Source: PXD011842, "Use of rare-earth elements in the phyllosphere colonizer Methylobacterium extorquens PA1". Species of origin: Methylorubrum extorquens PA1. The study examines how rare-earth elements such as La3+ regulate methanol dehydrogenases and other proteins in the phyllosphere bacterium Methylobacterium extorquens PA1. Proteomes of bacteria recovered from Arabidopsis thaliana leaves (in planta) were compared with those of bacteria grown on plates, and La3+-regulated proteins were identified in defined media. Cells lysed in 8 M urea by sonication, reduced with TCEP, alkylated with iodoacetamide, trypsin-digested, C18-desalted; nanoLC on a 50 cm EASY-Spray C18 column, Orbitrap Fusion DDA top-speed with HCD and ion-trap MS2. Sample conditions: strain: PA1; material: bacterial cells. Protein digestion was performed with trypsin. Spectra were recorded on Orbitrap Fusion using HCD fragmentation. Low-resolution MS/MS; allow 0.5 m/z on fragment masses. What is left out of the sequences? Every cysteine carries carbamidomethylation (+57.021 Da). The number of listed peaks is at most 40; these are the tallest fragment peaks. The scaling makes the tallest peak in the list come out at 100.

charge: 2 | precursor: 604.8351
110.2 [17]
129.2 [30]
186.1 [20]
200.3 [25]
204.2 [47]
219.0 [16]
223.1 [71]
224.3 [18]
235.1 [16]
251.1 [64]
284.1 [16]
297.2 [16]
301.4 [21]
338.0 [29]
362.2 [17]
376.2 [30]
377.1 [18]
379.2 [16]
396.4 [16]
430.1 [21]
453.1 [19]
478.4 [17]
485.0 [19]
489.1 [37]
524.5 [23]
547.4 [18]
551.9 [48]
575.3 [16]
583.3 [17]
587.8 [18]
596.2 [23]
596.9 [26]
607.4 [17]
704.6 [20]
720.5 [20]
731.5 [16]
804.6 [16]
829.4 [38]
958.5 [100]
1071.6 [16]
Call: HIEVQILGDGK (firm, 99%)
Modified residues: none
Chemical formula: C53H89N15O17
Calculated monoisotopic mass: 1207.6561 Da
Matched intensity: 48%
Cleavages seen: 7 of 10
Peak identities: y1-H2O 129.2; y2-H2O 186.1; y2 204.2; a2 223.1; b2 251.1; b3-H2O 362.2; y4 376.2; y5 489.1; b5 607.4; b6 720.5; y8 829.4; y9 958.5; y10 1071.6